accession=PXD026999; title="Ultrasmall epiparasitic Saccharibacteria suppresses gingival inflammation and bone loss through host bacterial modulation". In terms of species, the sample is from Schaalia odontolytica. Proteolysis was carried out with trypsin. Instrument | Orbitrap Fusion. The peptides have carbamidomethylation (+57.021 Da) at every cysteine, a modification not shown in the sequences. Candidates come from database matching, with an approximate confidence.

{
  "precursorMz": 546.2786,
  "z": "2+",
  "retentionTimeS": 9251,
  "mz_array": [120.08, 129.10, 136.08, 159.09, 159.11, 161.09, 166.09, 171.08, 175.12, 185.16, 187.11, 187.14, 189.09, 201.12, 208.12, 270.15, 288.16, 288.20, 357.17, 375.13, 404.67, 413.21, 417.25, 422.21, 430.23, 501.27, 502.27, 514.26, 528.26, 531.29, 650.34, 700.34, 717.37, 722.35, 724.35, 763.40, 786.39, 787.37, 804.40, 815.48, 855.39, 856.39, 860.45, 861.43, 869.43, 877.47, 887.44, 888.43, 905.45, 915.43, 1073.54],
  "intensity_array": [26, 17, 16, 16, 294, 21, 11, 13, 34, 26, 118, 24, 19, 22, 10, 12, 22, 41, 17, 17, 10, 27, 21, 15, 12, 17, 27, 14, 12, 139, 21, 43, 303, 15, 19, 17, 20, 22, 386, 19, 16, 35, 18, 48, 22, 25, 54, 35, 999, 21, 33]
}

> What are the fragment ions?
y1 at 175.12; y2 at 288.20; y3 at 417.25; y4 at 531.29; y5 at 717.37; y6 at 804.40; y7 at 905.45; b2 at 187.11; b3 at 288.16; y4-NH3 at 514.26; y5-NH3 at 700.34; y6-H2O at 786.39; y6-NH3 at 787.37; y7-H2O at 887.44; b3-H2O at 270.15; b4-H2O at 357.17; a2 at 159.11; int. TS-CO at 161.09; int. TS-H2O at 171.08; int. TS at 189.09; int. VT at 201.12; immonium W at 159.09

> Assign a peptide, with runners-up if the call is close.
SVTSWNELR [confident, 99%]